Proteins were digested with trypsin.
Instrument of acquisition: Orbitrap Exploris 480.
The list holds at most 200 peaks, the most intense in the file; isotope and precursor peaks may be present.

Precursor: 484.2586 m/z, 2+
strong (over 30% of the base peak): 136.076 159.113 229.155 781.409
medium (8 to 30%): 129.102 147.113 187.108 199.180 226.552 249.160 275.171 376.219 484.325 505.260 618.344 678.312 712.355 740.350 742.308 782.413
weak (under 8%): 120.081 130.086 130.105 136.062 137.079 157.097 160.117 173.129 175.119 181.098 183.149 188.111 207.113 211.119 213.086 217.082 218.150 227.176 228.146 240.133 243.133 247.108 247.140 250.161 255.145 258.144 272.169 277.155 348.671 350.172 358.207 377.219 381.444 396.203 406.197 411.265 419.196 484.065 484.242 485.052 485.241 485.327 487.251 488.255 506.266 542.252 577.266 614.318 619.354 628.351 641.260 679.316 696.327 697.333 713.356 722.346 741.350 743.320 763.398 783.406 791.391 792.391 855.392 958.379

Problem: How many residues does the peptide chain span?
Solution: 9 amino acid residues.

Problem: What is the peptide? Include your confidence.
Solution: SVYLETGAK
Probability: 0.99
Other possibilities: none

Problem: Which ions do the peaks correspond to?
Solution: 129.102 y1-H2O | 130.086 y1-NH3 | 130.105 y1-H2O isotope | 136.076 Imm-Y | 137.079 Imm-Y isotope | 147.113 y1 | 159.113 a2 | 160.117 a2 isotope | 187.108 b2 | 188.111 b2 isotope | 218.150 y2 | 243.133 internal LE | 249.160 internal YL-CO | 250.161 internal YL-CO isotope | 258.144 y3-NH3 | 275.171 y3 | 277.155 internal YL | 350.172 b3 | 358.207 y4-H2O | 376.219 y4 | 377.219 y4 isotope | 406.197 internal YLE | 487.251 y5-H2O | 488.255 y5-H2O isotope | 505.260 y5 | 506.266 y5 isotope | 618.344 y6 | 763.398 y7-H2O | 781.409 y7 | 782.413 y7 isotope

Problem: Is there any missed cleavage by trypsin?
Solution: No missed sites.

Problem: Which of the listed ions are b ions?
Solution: b2 and b3.

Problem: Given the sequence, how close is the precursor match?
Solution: That is an error of +0.4 ppm, since the calculated m/z is 484.2584.